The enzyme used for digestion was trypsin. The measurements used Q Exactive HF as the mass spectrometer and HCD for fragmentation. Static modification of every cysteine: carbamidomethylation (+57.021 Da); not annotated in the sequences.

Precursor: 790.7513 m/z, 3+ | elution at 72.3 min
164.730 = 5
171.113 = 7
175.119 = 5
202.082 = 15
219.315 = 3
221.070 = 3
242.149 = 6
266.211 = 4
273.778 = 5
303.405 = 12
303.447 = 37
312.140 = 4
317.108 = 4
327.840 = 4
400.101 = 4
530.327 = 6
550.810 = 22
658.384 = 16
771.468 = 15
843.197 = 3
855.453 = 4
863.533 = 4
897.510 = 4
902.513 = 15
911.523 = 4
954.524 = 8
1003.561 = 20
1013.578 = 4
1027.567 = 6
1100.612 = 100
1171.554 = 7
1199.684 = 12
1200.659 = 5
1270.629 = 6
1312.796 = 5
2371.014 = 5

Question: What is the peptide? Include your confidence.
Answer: NSDPDNSSKLLVPTMLQLLER, probability 99%

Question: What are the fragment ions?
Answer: 175.12 -> y1, 530.33 -> y4, 658.38 -> y5, 771.47 -> y6, 902.51 -> y7, 1003.56 -> y8, 1100.61 -> y9, 550.81 -> y9 2+, 1199.68 -> y10, 1027.57 -> y18 2+, 202.08 -> b2, 317.11 -> b3, 1171.55 -> b11, 1270.63 -> b12, 242.15 -> int(LQ)

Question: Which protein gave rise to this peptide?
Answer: Nuclear pore complex protein Nup153 (Dvir\GJ14813, B4MEH1), residues 606 to 626.

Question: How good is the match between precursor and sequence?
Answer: theoretical_mz=790.7493; error=+2.5 ppm.